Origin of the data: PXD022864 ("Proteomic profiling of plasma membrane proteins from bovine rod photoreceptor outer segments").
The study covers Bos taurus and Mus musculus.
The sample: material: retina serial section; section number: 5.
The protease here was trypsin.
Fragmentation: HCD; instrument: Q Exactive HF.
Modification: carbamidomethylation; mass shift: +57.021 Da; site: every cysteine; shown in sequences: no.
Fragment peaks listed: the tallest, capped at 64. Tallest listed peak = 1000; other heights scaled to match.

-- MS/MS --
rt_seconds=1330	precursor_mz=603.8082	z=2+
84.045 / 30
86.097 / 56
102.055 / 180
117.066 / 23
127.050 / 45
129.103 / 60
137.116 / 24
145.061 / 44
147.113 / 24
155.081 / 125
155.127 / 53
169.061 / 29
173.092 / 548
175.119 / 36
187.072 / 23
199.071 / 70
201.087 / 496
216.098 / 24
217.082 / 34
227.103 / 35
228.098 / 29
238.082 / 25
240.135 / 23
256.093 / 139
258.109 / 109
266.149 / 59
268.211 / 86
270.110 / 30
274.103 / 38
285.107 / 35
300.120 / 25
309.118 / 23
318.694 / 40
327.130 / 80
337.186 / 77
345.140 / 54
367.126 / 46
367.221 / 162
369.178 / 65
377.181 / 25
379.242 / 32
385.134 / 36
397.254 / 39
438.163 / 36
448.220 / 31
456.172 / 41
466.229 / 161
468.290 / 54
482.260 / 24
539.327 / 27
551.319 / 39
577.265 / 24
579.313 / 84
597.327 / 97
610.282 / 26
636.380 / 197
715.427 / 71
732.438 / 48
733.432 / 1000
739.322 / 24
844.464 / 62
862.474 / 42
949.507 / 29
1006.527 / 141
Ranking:
1. AEGSEPPAAELK[Label:13C(6)15N(2)]: 99%
Theoretical neutral mass: 1205.6019 Da; Precursor mass error: -0.1 ppm; Bonds covered: 10 of 11; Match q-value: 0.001; Source protein: Transmembrane protein 237 (Tmem237, Q3V0J1); Species: Mus musculus; Neutral mass: 1205.602 Da
Identified fragments:
mz,ion
733.432,y7
173.092,a2
201.087,b2
636.380,y6
102.055,imm E
367.221,y7++
466.229,int(PPAAE)
1006.527,y10
256.093,int(EGS-H2O)
258.109,b3
268.211,y2
579.313,int(PPAAEL)
327.130,b4-H2O
337.186,int(PPAA)
715.427,y7-H2O
199.071,int(SE-H2O)
369.178,int(PAAE)
844.464,y8-H2O
266.149,int(PPA)
86.097,imm L/I
345.140,b4
468.290,y4
155.127,y1
127.050,int(GS-H2O)
145.061,int(GS)
862.474,y8
456.172,b5-H2O
318.694,y6++
397.254,y3
274.103,int(EGS)
227.103,int(EP)
217.082,int(SE)
379.242,y3-H2O
84.045,imm E-H2O
949.507,y9
169.061,int(EG-H2O)
539.327,y5
482.260,int(PAAEL)
739.322,b8
137.116,y1-H2O
187.072,int(EG)
240.135,int(PAA)
117.066,int(GS-CO)